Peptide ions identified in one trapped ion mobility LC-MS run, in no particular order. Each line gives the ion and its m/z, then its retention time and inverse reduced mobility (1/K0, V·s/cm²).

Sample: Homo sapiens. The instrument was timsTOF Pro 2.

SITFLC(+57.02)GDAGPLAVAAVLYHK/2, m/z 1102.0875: 79.7 min, 1/K0 1.293
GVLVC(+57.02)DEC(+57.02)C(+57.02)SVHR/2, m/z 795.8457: 11.5 min, 1/K0 1.058
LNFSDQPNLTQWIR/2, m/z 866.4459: 66.3 min, 1/K0 1.086
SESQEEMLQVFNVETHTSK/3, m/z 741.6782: 47.1 min, 1/K0 0.991
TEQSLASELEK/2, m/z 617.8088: 21.0 min, 1/K0 0.947
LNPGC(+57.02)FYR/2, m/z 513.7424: 22.1 min, 1/K0 0.832
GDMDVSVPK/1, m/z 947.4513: 16.5 min, 1/K0 1.116
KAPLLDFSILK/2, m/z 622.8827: 56.5 min, 1/K0 0.934
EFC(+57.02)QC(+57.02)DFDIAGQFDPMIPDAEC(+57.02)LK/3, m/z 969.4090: 79.4 min, 1/K0 1.064
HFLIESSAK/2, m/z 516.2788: 10.9 min, 1/K0 0.889
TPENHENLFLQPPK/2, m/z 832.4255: 26.0 min, 1/K0 1.091
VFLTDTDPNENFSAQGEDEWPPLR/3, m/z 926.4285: 68.9 min, 1/K0 1.002
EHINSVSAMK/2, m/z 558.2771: 5.9 min, 1/K0 0.882
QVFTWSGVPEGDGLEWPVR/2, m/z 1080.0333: 76.3 min, 1/K0 1.224
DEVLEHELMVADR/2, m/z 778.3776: 39.8 min, 1/K0 1.054
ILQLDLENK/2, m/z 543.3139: 35.6 min, 1/K0 0.902
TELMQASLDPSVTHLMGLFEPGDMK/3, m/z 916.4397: 81.3 min, 1/K0 1.012
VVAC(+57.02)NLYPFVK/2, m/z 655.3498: 45.2 min, 1/K0 0.956
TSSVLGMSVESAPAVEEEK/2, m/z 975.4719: 43.2 min, 1/K0 1.154
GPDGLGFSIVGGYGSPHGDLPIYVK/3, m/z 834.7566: 69.2 min, 1/K0 0.970
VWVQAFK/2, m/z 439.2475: 27.8 min, 1/K0 0.772
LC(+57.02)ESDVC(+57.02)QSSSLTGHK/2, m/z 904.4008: 11.9 min, 1/K0 1.130
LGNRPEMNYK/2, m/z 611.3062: 6.9 min, 1/K0 0.946
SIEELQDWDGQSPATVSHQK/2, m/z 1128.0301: 34.2 min, 1/K0 1.252
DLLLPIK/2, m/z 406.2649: 50.8 min, 1/K0 0.789
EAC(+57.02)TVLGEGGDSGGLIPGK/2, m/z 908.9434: 40.2 min, 1/K0 1.117
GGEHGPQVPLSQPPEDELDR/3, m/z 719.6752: 30.8 min, 1/K0 0.871
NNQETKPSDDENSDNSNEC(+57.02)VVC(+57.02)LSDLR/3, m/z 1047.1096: 33.9 min, 1/K0 1.026
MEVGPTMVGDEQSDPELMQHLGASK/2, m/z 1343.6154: 49.4 min, 1/K0 1.341
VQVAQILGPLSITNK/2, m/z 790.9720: 63.6 min, 1/K0 1.056
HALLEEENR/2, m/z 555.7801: 6.3 min, 1/K0 0.893
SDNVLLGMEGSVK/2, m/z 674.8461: 40.3 min, 1/K0 0.973
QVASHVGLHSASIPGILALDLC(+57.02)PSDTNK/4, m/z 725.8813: 59.6 min, 1/K0 1.024
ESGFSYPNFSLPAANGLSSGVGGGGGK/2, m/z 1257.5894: 66.9 min, 1/K0 1.294
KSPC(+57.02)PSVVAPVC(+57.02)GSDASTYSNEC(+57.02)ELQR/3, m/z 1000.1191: 30.3 min, 1/K0 1.040
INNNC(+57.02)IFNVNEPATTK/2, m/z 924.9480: 33.3 min, 1/K0 1.147